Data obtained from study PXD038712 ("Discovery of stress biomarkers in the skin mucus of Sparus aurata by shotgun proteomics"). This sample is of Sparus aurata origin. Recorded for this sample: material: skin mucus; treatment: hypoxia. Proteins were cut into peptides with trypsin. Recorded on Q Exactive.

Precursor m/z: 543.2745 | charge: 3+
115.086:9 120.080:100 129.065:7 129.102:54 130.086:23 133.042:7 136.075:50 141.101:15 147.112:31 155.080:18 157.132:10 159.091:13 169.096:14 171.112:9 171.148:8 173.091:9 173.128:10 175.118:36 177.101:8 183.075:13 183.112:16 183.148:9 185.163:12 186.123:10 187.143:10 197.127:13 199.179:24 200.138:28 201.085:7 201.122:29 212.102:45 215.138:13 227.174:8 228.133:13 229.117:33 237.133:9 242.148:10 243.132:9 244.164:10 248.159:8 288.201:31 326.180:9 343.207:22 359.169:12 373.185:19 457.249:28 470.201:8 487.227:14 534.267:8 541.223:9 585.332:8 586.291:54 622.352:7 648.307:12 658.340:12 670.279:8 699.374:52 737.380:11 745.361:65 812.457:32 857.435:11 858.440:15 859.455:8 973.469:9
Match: EAEPNFQLLENPAR - 0.99
Modified residues: none
Chemical formula: C71H110N20O24
Theoretical neutral mass: 1626.8002 Da
Share of listed intensity explained: 33%
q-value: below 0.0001
Source protein: 26S proteasome non-ATPase regulatory subunit 1 (PSMD1, A0A671Z475)
Protein positions: 907-920
Residues whose order the peaks leave open: E1-A2, E3-N5, F6-Q7, P12-A13
Labelled peaks:
m/z 120.080: imm F
m/z 173.091: a_2
m/z 175.118: y_1
m/z 183.075: b_2-H2O
m/z 201.085: b_2
m/z 326.180: y_3-NH3
m/z 343.207: y_3
m/z 359.169: int(PNF)
m/z 457.249: y_4
m/z 487.227: int(PNFQ)
m/z 541.223: b_5
m/z 586.291: y_5
m/z 670.279: b_6-H2O
m/z 699.374: y_6
m/z 812.457: y_7